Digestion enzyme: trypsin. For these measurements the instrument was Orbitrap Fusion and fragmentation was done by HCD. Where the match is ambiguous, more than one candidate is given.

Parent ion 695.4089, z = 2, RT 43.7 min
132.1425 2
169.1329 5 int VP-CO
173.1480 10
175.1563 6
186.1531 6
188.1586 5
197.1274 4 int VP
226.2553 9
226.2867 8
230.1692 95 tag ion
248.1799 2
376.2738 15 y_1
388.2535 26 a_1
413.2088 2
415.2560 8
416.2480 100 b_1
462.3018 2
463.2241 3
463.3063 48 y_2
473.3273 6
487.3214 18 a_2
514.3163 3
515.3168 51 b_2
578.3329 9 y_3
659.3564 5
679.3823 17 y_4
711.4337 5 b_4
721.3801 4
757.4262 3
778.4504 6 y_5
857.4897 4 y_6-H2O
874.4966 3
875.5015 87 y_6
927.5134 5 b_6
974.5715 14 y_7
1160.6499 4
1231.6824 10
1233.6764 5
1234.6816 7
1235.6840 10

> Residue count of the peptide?
It has 8 residues.

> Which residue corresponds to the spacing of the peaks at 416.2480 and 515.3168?
Observed difference: 99.0688. Matching residue: valine (V). Residue mass: 99.0684.

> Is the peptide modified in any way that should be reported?
Yes, record a TMT 6/10/11-plex tag on the N-terminus and a TMT 6/10/11-plex tag on K8.

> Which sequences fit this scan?
(tmt)-WVPVTDSK(tmt)
Reliability: 0.99

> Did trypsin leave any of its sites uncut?
No, none.